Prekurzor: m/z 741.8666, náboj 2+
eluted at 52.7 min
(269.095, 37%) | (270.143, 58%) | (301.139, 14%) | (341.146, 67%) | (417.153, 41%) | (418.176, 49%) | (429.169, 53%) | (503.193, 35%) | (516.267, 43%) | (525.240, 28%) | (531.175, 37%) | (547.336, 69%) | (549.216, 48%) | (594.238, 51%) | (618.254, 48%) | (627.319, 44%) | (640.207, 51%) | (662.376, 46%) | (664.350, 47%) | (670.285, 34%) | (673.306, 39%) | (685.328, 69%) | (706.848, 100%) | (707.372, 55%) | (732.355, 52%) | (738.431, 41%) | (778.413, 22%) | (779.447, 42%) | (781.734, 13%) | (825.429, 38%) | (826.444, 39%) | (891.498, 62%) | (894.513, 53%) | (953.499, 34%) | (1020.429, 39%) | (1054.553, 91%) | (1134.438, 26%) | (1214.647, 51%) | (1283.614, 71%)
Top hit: AQDNYIAC(+57.02)SLTVK - 99%
Calculated monoisotopic mass: 1481.7184 Da; Cleavages seen: 6 of 12
Peak annotations: 547.336 y(5) | 707.372 y(6) | 778.413 y(7) | 891.498 y(8) | 1054.553 y(9) | 1283.614 y(11) | 429.169 b(4)

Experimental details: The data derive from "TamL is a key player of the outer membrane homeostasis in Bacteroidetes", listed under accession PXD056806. Sample source (organism): Flavobacterium johnsoniae. Experimental condition: medium: CYE medium. Cleaved with trypsin. Mass spectrometer: timsTOF Pro.